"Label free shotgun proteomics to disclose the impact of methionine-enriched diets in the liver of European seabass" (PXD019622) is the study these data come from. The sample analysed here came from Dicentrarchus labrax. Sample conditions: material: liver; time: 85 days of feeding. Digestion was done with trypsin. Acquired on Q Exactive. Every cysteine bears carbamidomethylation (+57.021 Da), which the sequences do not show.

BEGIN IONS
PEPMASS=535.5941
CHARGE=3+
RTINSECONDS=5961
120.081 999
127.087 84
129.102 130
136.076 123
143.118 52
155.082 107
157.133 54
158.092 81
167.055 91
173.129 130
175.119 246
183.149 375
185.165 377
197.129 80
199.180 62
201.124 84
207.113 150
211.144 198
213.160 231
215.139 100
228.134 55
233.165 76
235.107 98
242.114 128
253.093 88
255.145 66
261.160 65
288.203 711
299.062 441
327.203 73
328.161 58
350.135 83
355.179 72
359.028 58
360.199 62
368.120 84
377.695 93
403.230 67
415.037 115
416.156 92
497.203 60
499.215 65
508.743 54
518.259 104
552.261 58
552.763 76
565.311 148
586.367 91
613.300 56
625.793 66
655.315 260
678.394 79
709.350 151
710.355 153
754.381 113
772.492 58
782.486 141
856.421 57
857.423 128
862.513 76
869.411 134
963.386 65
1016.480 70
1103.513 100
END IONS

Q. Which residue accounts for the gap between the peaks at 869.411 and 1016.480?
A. Peak-to-peak difference 147.069; matches phenylalanine (F), residue mass 147.068.

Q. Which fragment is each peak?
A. y1 +R = 175.119, y2 +I = 288.203, y3 +D = 403.230, y4 +D = 518.259, y5 +H = 655.315, y5++ = 328.161, y6 +V = 754.381, y6++ = 377.695, y7 +D = 869.411, y8 +F = 1016.480, y8++ = 508.743, y9 +S = 1103.513, y9++ = 552.261, y10++ +F = 625.793, b3 +SGP = 242.114, y1-NH3 = 158.092, int SFD = 350.135, int HDD = 368.120, int FSFD = 497.203, immonium F = 120.081, y9++ isotope = 552.763

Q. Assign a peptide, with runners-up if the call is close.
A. SGPLFSFDVHDDIR 0.99